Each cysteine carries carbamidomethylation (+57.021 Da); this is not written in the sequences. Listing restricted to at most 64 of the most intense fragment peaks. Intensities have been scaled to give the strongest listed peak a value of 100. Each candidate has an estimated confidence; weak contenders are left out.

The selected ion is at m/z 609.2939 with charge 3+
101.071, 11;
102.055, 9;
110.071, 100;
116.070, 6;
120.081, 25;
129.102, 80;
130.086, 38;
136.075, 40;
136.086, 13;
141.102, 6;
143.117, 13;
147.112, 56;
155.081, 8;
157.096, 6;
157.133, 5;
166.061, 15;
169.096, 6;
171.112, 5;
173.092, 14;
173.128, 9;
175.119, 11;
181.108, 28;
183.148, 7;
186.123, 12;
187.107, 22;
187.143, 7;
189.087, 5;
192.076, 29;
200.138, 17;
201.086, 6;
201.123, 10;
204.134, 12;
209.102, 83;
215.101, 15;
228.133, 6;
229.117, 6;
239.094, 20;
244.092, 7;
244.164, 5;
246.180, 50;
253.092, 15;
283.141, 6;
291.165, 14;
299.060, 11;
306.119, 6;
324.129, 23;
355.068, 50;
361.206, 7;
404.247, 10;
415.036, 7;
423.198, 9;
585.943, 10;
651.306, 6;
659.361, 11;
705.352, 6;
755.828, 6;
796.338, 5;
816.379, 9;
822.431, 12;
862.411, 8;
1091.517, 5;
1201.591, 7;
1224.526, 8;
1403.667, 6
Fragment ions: 110.071 -> imm(H), 209.102 -> b2, 129.102 -> y1-18, 147.112 -> y1, 246.180 -> y2, 136.075 -> imm(Y), 130.086 -> y1-17, 181.108 -> y3^2, 324.129 -> b3, 187.107 -> DV-28 internal, 215.101 -> DV internal, 253.092 -> HD internal, 143.117 -> GL-28 internal, 822.431 -> y7, 101.071 -> imm(Q), 201.123 -> LD-28 internal, 423.198 -> b4, 1224.526 -> b11, 244.092 -> QD internal, 361.206 -> y3, 1403.667 -> y12, 651.306 -> b6, 306.119 -> b3-18, 229.117 -> LD internal, 171.112 -> GL internal
Rank 1: AHDVLDTDHYGLQDVK - very high, 99%
PTMs: none
Error: -2.4 ppm
Share of listed intensity explained: 61%
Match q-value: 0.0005
Stretches of unproven order: A1-H2, L5-D6, T7-H9, Y10-G11, L12-Q13

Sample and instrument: Peptides were produced with trypsin as the protease. MS used: Q Exactive. Fragments with a clear isotope pattern were recalculated as singly charged ions.